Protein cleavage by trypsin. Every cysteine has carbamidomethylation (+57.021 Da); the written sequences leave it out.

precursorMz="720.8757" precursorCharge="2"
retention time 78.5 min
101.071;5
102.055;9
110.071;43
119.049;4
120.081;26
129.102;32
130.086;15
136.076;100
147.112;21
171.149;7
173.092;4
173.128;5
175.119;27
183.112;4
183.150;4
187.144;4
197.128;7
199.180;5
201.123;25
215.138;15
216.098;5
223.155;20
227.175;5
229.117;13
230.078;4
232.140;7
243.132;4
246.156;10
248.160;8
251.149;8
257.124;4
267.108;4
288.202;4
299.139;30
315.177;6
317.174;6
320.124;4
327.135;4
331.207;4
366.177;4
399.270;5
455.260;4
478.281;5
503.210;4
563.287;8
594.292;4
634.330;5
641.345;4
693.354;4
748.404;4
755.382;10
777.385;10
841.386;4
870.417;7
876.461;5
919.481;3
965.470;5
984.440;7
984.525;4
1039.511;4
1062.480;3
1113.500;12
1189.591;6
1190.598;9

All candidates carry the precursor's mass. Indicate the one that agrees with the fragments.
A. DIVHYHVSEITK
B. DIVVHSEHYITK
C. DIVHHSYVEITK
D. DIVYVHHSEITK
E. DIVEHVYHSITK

Answer: E
How many b and y ions does each candidate match? 3 for A, 3 for B, 3 for C, 3 for D and 7 for E.

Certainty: 99%
Fragment assignments: 136.076: immonium Y, 110.071: immonium H, 129.102: y(1)-H2O, 201.123: a(2), 147.112: y(1), 130.086: y(1)-NH3, 229.117: b(2), 102.055: immonium E, 248.160: y(2), 748.404: y(6), 693.354: b(6), 594.292: b(5), 366.177: int VEH, 984.525: y(8), 1062.480: b(9)-H2O